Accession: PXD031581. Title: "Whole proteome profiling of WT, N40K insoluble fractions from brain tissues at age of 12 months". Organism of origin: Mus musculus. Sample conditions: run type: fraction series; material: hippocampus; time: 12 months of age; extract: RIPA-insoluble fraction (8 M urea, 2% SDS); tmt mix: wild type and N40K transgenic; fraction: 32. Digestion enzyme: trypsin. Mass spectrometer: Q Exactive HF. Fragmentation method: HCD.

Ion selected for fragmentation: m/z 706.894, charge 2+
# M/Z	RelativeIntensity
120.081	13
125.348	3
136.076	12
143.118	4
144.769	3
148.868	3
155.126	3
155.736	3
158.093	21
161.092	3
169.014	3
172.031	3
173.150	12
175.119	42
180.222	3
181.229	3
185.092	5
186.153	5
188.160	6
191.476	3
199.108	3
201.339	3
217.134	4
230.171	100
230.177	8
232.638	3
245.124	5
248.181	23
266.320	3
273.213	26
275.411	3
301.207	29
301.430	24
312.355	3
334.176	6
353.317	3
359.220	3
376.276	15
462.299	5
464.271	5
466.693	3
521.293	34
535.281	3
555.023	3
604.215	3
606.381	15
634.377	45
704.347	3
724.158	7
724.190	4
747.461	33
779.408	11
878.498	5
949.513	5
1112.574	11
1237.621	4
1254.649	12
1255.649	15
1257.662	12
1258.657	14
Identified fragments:
175.119 → y1
535.281 → y5
779.408 → y7
949.513 → y9
1112.574 → y10
301.207 → b1
464.271 → b2
521.293 → b3
634.377 → b4
747.461 → b5
878.498 → b6
158.093 → y1-NH3
245.124 → y2-NH3
273.213 → a1
606.381 → a4
334.176 → internal YGI
136.076 → immonium Y
230.171 → whole tag
ID: [TMT6plex]-AYGILMATTSR
Match confidence: very high, 99%
Mods: a TMT 6/10/11-plex tag on the N-terminus
Matched intensity: 61%
Cleavages seen: 7 of 10
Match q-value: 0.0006
Protein's organism: Mus musculus
Order not shown by the fragments: A7-S10